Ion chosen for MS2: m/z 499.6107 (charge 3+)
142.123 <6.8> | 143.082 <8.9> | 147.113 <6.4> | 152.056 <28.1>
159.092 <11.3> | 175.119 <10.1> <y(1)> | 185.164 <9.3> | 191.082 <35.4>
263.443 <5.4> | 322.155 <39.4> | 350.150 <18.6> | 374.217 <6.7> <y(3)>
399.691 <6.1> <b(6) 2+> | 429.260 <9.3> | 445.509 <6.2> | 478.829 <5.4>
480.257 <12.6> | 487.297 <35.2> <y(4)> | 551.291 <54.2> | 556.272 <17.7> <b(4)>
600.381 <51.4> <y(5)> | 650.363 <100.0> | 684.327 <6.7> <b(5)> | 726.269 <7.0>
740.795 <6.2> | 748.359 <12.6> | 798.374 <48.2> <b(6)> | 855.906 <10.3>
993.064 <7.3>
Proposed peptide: [+27.9949]-REELQNVIIAQR (prob. 70%); other (prob. 30%)

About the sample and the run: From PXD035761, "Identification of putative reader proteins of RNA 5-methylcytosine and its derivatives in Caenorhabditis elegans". Source organism: Caenorhabditis elegans. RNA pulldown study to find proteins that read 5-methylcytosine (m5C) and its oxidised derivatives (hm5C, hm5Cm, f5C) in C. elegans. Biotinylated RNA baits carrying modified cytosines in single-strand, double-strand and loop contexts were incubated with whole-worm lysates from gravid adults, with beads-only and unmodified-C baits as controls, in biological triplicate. Sample details: material: whole worm lysate, RNA bait pulldown; time: gravid adult; medium: NGM plates with E. coli HB101. Proteins were cut into peptides with trypsin. Instrument = Q Exactive. Where isotope peaks gave a fragment's charge, it was converted to its singly charged m/z.